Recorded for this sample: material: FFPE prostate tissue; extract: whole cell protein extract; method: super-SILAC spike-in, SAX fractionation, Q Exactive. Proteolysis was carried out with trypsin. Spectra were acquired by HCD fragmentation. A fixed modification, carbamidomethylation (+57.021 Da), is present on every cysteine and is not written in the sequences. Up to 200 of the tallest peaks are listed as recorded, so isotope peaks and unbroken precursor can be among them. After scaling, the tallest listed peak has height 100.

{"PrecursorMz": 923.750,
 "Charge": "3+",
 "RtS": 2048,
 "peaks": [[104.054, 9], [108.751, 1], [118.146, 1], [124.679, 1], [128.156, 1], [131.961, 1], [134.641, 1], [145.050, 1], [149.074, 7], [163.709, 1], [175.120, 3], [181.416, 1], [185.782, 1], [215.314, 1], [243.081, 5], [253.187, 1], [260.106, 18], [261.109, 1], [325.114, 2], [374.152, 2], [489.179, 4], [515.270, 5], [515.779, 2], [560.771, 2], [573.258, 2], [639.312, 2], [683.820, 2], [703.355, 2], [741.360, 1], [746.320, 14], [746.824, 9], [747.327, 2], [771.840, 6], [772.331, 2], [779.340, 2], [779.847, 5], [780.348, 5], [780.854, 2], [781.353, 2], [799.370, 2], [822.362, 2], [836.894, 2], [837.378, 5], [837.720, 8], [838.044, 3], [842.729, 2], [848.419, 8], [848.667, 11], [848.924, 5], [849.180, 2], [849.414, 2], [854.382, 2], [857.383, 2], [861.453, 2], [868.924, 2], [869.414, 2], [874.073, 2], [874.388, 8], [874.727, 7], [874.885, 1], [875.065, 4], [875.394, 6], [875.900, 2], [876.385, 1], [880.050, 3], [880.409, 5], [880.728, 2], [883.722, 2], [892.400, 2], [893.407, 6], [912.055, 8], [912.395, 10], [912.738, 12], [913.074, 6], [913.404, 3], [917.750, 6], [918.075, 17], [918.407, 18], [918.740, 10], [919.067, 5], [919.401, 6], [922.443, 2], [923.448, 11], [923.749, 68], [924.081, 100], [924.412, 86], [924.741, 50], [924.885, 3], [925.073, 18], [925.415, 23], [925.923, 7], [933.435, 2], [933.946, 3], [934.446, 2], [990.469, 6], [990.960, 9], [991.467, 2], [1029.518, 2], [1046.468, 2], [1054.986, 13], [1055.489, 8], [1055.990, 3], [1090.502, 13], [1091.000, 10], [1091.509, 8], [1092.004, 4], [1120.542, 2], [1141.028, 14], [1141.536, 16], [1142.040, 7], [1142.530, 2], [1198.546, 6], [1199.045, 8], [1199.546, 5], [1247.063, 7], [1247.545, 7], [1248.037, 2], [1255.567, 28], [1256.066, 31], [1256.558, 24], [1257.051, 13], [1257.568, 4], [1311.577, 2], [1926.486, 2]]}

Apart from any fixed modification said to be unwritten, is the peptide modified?
Modifications to report: none.

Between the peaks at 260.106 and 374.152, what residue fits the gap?
The distance between the peaks is 114.046, which fits the residue mass of asparagine (N), 114.043.

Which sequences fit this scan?
MQNDTAENETTEKEEKSESRQER (prob. 99%)

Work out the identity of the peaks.
175.12 = y1 +R | 639.31 = y10++ | 703.36 = y11++ +K | 868.92 = y14++ +TTE | 933.44 = y15++ +E | 990.47 = y16++ +N | 1054.99 = y17++ +E | 1090.50 = y18++ +A | 1141.03 = y19++ +T | 1198.55 = y20++ +D | 799.37 = y20+++ | 1255.57 = y21++ +N | 837.38 = y21+++ | 260.11 = b2 +MQ | 374.15 = b3 +N | 489.18 = b4 +D | 874.39 = y7-NH3 | 1046.47 = y17-NH3++ | 1247.06 = y21-NH3++ | 243.08 = b2-NH3 | 917.75 = precursor-H2O+++ | 918.08 = precursor-NH3+++ | 923.75 = precursor+++ | 104.05 = M immonium | 261.11 = b2 13C | 918.41 = precursor-NH3+++ 13C | 918.74 = precursor-NH3+++ 13C2 | 919.07 = precursor-NH3+++ 13C3 | 924.08 = precursor+++ 13C | 924.41 = precursor+++ 13C2 | 924.74 = precursor+++ 13C3 | 1055.49 = y17++ 13C | 1055.99 = y17++ 13C2 | 1091.00 = y18++ 13C | 1091.51 = y18++ 13C2 | 1092.00 = y18++ 13C3 | 1141.54 = y19++ 13C | 1142.04 = y19++ 13C2 | 1199.05 = y20++ 13C | 1199.55 = y20++ 13C2 | 1256.07 = y21++ 13C | 1256.56 = y21++ 13C2 | 1257.05 = y21++ 13C3